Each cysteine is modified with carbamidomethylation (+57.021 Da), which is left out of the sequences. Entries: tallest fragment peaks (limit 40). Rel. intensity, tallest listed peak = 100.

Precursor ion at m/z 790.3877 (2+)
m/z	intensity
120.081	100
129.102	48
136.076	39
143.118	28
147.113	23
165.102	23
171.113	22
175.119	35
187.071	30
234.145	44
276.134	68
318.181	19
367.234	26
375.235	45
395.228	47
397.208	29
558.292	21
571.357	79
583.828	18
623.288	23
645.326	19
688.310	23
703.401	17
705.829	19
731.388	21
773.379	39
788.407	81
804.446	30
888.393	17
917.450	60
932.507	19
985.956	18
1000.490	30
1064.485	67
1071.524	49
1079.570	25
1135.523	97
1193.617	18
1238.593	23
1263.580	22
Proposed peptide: GEEANFQTGLDALSK, probability 90%
Mods: none | Monoisotopic mass: 1578.7526 Da | Precursor mass error: +5.2 ppm | Explained intensity: 24% | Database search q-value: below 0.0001 | Neutral mass: 1578.761 Da
Assigned peaks: F immonium = 120.081, y_1-H2O = 129.102, y_1 = 147.113, b_2 = 187.071, y_2 = 234.145, y_7 = 703.401, y_8 = 804.446, y_9 = 932.507, y_10 = 1079.570, y_11 = 1193.617
Likely interfering peptide: GIFQAM[+15.9949]EGCPVTVR, charge 2, m/z 790.88; its peaks: b_2 = 171.113, y_1 = 175.119, b_3 = 318.181, y_3 = 375.235, y_5 = 571.357, y_6 = 731.388, y_7 = 788.407, y_8 = 917.450, y_9 = 1064.485, y_10 = 1135.523, y_11 = 1263.580

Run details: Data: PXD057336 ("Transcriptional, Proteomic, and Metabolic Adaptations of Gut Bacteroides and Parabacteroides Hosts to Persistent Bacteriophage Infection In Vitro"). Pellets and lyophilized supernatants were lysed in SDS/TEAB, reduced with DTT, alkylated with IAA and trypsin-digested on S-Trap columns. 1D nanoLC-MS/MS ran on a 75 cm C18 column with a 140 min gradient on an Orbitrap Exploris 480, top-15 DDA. Enzymatic digestion was performed using trypsin. Acquisition details: instrument Orbitrap Exploris 480, fragmentation HCD.